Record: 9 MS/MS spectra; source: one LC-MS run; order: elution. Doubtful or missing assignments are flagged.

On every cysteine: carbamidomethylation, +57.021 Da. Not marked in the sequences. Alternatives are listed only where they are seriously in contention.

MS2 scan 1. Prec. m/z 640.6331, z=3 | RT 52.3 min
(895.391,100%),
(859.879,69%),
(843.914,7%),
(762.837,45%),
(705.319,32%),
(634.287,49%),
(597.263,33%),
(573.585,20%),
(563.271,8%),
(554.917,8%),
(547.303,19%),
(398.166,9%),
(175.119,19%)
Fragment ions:
y1 +R	175.119
y4 +QLM	547.303
y11++	705.319
y12++ +D	762.837
y14++ +GH	859.879
y14+++	573.585
y15++ +A	895.391
y15+++	597.263
p-NH3+++	634.287
Peptide: KAGHDNYRPCGDQLMR with an M+2 precursor
Assignment confidence: probable
Calculated monoisotopic mass: 1916.8734 Da; Precursor neutral mass: 1918.877 Da (M+2 peak)

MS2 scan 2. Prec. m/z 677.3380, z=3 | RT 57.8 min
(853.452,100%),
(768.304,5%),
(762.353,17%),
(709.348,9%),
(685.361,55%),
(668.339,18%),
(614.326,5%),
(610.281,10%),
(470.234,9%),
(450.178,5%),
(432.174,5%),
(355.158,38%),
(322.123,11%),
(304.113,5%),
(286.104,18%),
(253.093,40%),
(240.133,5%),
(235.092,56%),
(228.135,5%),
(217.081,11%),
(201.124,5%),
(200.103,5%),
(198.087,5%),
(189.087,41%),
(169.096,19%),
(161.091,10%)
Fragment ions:
y2 +TD	235.092
y3 +S	322.123
y4 +Q	450.178
b6	614.326
b7 +A	685.361
b9 +PA	853.452
y2-H2O	217.081
y3-H2O	304.113
y4-H2O	432.174
b7-NH3	668.339
ST-CO internal	161.091
AP internal	169.096
ST internal	189.087
AQ internal	200.103
TV internal	201.124
VQ internal	228.135
APA internal	240.133
PAAD internal	355.158
Peptide: SKAQAQAPAPAADTATVQSTD with an M+1 precursor
Assignment confidence: probable
Calculated monoisotopic mass: 2027.9760 Da; Precursor neutral mass: 2028.992 Da (M+1 peak)

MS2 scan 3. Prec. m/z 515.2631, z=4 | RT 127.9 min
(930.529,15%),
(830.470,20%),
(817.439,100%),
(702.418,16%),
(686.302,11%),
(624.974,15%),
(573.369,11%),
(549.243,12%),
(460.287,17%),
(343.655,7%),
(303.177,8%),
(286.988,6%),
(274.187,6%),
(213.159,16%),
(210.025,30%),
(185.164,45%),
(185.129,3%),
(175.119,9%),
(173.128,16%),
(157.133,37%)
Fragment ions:
y1 +R	175.119
y3 +GA	303.177
y5 +MD	549.243
y6 +H	686.302
y6++	343.655
y17+++	624.974
b2 +AI	185.129
a2	157.133
Peptide: AISATCKELGLNLHMDGAR with an M+1 precursor
Assignment confidence: probable
Calculated monoisotopic mass: 2056.0194 Da; Precursor neutral mass: 2057.023 Da (M+1 peak)

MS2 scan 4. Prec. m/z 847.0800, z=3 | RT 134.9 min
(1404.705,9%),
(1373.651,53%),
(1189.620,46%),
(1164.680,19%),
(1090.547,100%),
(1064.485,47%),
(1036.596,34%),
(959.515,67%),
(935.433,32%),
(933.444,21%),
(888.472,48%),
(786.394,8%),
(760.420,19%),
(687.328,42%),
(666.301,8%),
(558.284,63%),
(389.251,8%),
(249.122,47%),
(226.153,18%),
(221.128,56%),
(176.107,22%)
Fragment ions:
y3 +TIR	389.251
y6 +EEI	760.420
y7 +Q	888.472
y8 +A	959.515
y9 +M	1090.547
y10 +V	1189.620
y13 +GSA	1404.705
b9	935.433
b7-H2O	687.328
b14-H2O++	666.301
Peptide: GGRSPSYTEAQGSAVMAQEEITIR with an M+1 precursor
Assignment confidence: probable
Calculated monoisotopic mass: 2537.2180 Da; Precursor neutral mass: 2538.218 Da (M+1 peak)

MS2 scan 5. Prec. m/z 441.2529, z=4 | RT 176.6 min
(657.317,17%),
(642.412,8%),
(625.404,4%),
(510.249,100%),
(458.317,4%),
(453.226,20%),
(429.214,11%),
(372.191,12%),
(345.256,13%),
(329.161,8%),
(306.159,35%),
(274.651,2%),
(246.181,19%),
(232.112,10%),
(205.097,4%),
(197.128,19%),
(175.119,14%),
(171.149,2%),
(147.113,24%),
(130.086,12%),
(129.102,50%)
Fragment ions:
y1 +K	147.113
y2 +V	246.181
y3 +V	345.256
y6 +PSI	642.412
y1-H2O	129.102
y1-NH3	130.086
y6-NH3	625.404
MPSI internal	429.214
Peptide: KNWFNGLKMPSIVVK with an M+1 precursor
Assignment confidence: probable
Calculated monoisotopic mass: 1759.9807 Da; Precursor neutral mass: 1760.982 Da (M+1 peak)

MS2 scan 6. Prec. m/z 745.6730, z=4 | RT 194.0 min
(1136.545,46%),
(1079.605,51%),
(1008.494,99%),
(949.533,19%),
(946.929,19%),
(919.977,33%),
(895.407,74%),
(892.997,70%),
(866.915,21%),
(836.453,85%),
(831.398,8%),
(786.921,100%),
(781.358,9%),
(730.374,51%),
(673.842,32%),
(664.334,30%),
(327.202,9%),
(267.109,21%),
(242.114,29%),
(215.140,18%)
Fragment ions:
y13++	730.374
y14++ +I	786.921
y15++ +V	836.453
y16++ +L	892.997
y17++ +L	949.533
y19++ +PY	1079.605
b2 +EH	267.109
TL internal	215.140
Peptide: EHTLLKVPYLLVIGDREVETQTVAVR with an M+1 precursor
Assignment confidence: probable
Calculated monoisotopic mass: 2977.6601 Da; Precursor neutral mass: 2978.663 Da (M+1 peak)

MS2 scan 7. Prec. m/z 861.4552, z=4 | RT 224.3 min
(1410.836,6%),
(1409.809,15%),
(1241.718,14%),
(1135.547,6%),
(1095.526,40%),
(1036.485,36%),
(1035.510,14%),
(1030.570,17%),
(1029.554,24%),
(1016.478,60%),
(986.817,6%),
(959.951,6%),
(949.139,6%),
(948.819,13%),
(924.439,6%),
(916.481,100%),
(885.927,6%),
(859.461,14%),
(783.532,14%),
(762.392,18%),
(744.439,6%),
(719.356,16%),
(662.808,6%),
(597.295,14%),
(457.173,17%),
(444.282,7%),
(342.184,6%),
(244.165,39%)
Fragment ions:
y2 +PK	244.165
y4 +SL	444.282
y7 +LLI	783.532
y11	1241.718
y13 +PA	1409.809
y28+++	986.817
y29+++ +K	1029.554
b16++	762.392
b20++	1016.478
b27+++	924.439
Peptide: LPSGKPGDKGAAALMEYCANPAEDTLLLISLPK with an M+2 precursor
Assignment confidence: probable
Calculated monoisotopic mass: 3439.7731 Da; Precursor neutral mass: 3441.792 Da (M+2 peak)

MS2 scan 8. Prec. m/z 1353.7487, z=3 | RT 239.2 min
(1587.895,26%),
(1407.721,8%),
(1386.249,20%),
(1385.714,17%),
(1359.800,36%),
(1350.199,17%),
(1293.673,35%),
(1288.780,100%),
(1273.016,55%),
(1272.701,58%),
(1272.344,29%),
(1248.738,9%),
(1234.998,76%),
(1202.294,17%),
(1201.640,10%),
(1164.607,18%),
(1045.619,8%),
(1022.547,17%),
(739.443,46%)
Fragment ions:
y12	1288.780
y13 +A	1359.800
y15 +DI	1587.895
b6	739.443
b9 +PAD	1022.547
b11 +II	1248.738
b22++	1293.673
b23++ +I	1350.199
b24++ +A	1385.714
Peptide: IINREIPADIIYEDDQILAFKDIAPAAPVHFLVIPK with an M+1 precursor
Assignment confidence: possible
Precursor neutral mass: 4058.224 Da (M+1 peak)

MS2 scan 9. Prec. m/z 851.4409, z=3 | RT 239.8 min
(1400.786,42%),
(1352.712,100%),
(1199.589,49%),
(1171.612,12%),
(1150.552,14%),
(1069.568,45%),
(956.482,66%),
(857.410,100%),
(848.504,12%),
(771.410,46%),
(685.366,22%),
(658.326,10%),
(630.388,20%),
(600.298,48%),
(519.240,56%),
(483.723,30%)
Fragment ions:
y5	685.366
y7 +GD	857.410
y8 +V	956.482
y9 +L	1069.568
y12 +PSV	1352.712
b7	658.326
b8 +L	771.410
b12	1199.589
b12++	600.298
Peptide: GRSTANALWGNAPSVLVGDFLYSR with an M+1 precursor
Assignment confidence: probable
Calculated monoisotopic mass: 2550.2979 Da; Precursor neutral mass: 2551.301 Da (M+1 peak)

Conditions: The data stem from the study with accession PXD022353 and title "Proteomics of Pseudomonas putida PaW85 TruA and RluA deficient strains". The sample was obtained from Pseudomonas putida KT2440. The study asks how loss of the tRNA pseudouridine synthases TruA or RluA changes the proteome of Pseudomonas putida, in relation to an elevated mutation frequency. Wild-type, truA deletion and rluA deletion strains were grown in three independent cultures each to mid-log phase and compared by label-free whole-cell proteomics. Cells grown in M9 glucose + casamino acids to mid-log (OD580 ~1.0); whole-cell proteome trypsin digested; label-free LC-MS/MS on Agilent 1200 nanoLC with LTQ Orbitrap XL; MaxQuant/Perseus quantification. Sample details: strain: PaW85 (KT2440 isogenic); material: whole cells; genotype: rluA deletion; medium: M9 glucose + casamino acids; time: mid-log phase. For digestion, trypsin was used. The peptides were measured on LTQ Orbitrap XL.